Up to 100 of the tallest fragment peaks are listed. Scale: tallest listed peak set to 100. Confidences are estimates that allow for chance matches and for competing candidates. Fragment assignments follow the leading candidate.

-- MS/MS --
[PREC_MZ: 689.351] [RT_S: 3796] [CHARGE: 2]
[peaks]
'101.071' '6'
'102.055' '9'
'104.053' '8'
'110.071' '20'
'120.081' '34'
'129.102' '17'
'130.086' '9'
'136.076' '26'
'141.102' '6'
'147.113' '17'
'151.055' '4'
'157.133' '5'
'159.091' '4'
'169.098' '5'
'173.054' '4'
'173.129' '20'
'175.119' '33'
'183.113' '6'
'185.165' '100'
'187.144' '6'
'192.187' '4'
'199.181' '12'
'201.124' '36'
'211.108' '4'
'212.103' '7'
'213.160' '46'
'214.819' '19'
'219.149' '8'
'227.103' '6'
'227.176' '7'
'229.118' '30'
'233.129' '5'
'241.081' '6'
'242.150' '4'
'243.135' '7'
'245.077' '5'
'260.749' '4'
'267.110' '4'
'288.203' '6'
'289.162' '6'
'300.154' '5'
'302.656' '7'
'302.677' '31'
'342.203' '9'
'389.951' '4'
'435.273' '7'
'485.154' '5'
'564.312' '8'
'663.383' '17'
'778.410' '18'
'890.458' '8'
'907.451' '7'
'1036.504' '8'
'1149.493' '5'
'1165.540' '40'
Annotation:
  102.06 imm E
  120.08 imm F
  175.12 y1
  185.17 a2
  201.12 internal VE-CO
  211.11 internal VE-H2O
  213.16 b2
  229.12 internal VE
  245.08 internal ED
  288.20 y2
  342.20 b3
  435.27 y3
  564.31 y4
  663.38 y5
  778.41 y6
  907.45 y7
  1036.50 y8
  1165.54 y9
What it could be:
#1 LVEEEDVEFIR (99%)
Molecular formula: C61H96N14O22 | Monoisotopic mass: 1376.6824 Da | Explained intensity: 56% | Backbone bonds with an ion: 9 of 10 | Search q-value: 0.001 | Residues whose order the peaks leave open: L1-V2

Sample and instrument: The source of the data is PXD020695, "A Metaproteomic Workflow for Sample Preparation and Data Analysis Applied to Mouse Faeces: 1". Recorded for this sample: organism: mouse gut metagenome; material: faeces. The digesting enzyme was trypsin. Setup: Q Exactive HF, HCD.